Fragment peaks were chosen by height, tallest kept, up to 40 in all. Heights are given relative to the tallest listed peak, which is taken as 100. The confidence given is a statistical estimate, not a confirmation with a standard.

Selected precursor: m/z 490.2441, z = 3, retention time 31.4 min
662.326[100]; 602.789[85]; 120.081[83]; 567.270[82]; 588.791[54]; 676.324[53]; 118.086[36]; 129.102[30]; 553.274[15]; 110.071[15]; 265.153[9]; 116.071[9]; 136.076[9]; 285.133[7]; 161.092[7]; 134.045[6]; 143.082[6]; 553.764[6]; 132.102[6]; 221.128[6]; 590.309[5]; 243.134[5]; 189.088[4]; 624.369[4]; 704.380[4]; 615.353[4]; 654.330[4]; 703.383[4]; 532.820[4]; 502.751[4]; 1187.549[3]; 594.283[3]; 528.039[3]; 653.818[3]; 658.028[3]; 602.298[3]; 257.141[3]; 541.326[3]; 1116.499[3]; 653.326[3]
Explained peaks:
m/z 118.086: y1 +V
m/z 265.153: y2 +F
m/z 653.326: y12^2
m/z 502.751: b9^2
m/z 567.270: b10^2 +E
m/z 602.789: b11^2 +A
m/z 676.324: b12^2 +F
m/z 1116.499: b10-17
m/z 1187.549: b11-17
m/z 120.081: imm. F
m/z 136.076: imm. Y
Proposed sequence: YTREGRPSGEAFV, probability 90%
Molecular formula: C64H97N19O21
Theoretical neutral mass: 1467.7106 Da
Neutral mass: 1467.710 Da

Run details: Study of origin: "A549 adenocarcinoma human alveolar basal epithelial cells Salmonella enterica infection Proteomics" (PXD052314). Species listed for the study: Escherichia coli and Homo sapiens. Conditions of this sample: strain: A549; material: cells. Digestion enzyme: none used. Instrument: Orbitrap Exploris 480; fragmentation: HCD.